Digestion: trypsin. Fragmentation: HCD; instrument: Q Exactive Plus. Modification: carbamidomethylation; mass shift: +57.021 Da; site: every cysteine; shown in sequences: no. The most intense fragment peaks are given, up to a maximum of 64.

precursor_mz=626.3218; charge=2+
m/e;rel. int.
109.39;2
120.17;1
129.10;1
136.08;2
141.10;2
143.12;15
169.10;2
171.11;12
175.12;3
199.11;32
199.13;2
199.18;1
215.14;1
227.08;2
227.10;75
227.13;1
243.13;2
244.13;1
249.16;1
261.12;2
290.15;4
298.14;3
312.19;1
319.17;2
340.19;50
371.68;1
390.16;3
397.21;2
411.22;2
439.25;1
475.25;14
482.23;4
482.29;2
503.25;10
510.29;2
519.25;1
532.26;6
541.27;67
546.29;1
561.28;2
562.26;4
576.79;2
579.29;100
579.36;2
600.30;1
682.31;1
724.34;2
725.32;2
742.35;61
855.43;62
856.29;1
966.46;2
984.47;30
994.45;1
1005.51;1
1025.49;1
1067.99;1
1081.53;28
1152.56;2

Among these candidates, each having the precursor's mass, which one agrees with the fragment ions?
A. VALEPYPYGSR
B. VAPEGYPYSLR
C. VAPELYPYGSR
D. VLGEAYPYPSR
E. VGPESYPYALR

VAPELYPYGSR, listed as C.

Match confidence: almost certain, 99%
Assignments: y1 = 175.12, y3 = 319.17, y4 = 482.23, y5 = 579.29, y5^2+ = 290.15, y6 = 742.35, y6^2+ = 371.68, y7 = 855.43, y8 = 984.47, y9 = 1081.53, y9^2+ = 541.27, y10 = 1152.56, y10^2+ = 576.79, b2 = 171.11, b4 = 397.21, b5 = 510.29, y5-H2O = 561.28, y5-NH3 = 562.26, y6-H2O = 724.34, y6-NH3 = 725.32, y8-H2O = 966.46, y9-H2O^2+ = 532.26, a2 = 143.12, a5 = 482.29, internal AP-CO = 141.10, internal AP = 169.10, internal PE-CO = 199.11, internal EL-CO = 215.14, internal PE = 227.10, internal EL = 243.13, internal YP = 261.12, internal APE = 298.14, internal PEL = 340.19, internal APEL = 411.22, internal PELY = 503.25, internal PELYP = 600.30, immonium Y = 136.08